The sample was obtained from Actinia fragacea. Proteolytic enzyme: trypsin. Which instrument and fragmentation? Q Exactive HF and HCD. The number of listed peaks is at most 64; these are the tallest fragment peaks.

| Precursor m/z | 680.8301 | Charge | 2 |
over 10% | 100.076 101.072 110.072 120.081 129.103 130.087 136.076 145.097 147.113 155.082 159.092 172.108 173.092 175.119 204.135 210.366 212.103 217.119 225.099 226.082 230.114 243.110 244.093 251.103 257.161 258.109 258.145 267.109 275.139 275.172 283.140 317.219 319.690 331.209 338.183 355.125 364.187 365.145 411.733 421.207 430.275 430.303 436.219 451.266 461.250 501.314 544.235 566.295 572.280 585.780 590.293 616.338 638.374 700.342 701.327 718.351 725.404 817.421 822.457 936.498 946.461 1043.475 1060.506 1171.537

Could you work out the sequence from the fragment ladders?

The precursor at m/z 680.8301, charge 2+, has a neutral mass of 1359.646 Da.

y series, read from the C-terminus, beginning at water plus a proton (19.018):
y1 147.113: +128.095 = K
y2 275.172: +128.059 = Q
y3 461.250: +186.078 = W
y4 590.293: +129.043 = E
y5 718.351: +128.058 = Q
y6 817.421: +99.070 = V
y7 946.461: +129.040 = E
y8 1060.506: +114.045 = N
MH+ exceeds the last y ion by 300.15, corresponding to a gap of unknown composition

b series read N-terminus first; origin at a proton (1.007):
b2 173.092: +172.085 = a gap (could be A + T, in either order)
b? 544.235: +371.143 = a gap of unknown composition

Across the two ladders, b 173.092 to the complement of y 1060.506: 128.06 = Q

These singly charged ions give only part of the sequence: <172.085>QNEVQEWQK.

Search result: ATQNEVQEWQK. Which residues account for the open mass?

Gap 172.085 -> AT (172.085)
Peptide mass: 1359.642 Da (calculated).

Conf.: firm, 99%
Fragment annotation: y1 (147.11) | y2 (275.17) | y3 (461.25) | y4 (590.29) | y5 (718.35) | y6 (817.42) | y7 (946.46) | y8 (1060.51) | b2 (173.09) | b5 (544.24) | y1-H2O (129.10) | y1-NH3 (130.09) | y2-H2O (257.16) | y2-NH3 (258.15) | y4-H2O (572.28) | y5-H2O (700.34) | y5-NH3 (701.33) | y8-NH3 (1043.48) | y9-NH3 (1171.54) | y9-H2O²⁺ (585.78) | b2-H2O (155.08) | b3-H2O (283.14) | a2 (145.10) | Q immonium (101.07) | W immonium (159.09)